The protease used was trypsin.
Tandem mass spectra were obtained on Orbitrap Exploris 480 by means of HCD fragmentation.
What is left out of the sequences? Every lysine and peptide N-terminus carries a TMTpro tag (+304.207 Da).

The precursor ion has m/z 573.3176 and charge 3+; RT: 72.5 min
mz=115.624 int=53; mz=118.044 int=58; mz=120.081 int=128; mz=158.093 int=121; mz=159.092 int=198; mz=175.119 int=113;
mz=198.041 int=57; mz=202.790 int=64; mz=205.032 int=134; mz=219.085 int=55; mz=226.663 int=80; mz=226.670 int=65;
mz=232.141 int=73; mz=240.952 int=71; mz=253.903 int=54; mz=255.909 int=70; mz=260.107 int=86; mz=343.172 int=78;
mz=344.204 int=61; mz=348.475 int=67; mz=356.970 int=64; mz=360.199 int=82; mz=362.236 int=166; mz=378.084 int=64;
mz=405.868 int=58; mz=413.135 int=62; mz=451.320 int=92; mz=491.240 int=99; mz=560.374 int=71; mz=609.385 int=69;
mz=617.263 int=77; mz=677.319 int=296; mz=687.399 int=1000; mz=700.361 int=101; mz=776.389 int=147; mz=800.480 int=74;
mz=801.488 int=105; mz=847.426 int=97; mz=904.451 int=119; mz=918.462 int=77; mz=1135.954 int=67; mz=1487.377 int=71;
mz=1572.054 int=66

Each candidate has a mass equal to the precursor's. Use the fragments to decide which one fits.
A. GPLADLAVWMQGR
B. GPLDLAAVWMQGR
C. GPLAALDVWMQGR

The answer is B. Totals of matched b and y ions: 8 for A, 11 for B and 7 for C.

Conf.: firm
Fragment ions:
175.119 y1
232.141 y2
360.199 y3
491.240 y4
677.319 y5
776.389 y6
847.426 y7
918.462 y8
362.236 b1
687.399 b4
800.480 b5
158.093 y1-NH3
343.172 y3-NH3
260.107 int MQ
159.092 W immonium